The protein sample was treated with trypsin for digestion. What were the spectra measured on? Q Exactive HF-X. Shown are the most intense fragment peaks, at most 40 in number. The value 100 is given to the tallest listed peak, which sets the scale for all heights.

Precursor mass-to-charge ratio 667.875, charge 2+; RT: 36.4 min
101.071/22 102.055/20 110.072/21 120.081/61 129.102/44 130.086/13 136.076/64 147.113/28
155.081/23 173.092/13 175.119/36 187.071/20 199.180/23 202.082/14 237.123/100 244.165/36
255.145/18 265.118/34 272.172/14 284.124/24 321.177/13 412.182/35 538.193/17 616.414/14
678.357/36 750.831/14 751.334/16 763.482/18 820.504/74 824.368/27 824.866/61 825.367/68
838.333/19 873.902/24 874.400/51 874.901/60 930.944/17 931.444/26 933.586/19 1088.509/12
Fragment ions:
147.113 → y1 +K
616.414 → y5
763.482 → y6 +F
820.504 → y7 +G
933.586 → y8 +L
129.102 → y1-H2O
130.086 → y1-NH3
102.055 → a1
173.092 → a2
120.081 → imm(F)
Best candidate: EASNLGFSLLRK
Confidence in the match: 0.90
Runners-up: none found
Mods: none | Molecular formula: C59H99N17O18 | Calculated mass: 1333.7354 Da | Matched intensity: 24% | Cleavages seen: 5 of 11 | Precursor neutral mass: 1333.735 Da | Stretches of unproven order: E1-N4, S8-R11